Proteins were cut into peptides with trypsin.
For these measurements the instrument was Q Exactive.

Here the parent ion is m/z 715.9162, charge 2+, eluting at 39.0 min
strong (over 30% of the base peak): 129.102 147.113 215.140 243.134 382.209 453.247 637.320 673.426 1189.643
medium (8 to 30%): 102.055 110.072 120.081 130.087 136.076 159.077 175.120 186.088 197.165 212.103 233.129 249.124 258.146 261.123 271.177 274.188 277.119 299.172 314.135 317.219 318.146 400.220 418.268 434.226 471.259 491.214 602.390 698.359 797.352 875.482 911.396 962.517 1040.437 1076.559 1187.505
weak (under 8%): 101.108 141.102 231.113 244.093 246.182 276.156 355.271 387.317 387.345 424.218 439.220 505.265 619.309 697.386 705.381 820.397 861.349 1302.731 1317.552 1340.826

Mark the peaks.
{"101.108": "a1", "102.055": "immonium E", "129.102": "y1-18", "130.087": "y1-17", "147.113": "y1", "258.146": "y2-18", "276.156": "y2", "355.271": "b3", "434.226": "y4", "505.265": "y5", "705.381": "y7", "875.482": "y9", "962.517": "y10", "1076.559": "y11", "1189.643": "y12", "1302.731": "y13"}

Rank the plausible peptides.
1. KLINSGLSLASAEK (near certain)
Probably co-isolated: IEFENC[Carbamidomethyl]PTYEK, 2+, precursor 715.32. Ions: b2 243.134, y3 439.220, y5 637.320, y6 797.352, y7 911.396, y8 1040.437, y9 1187.505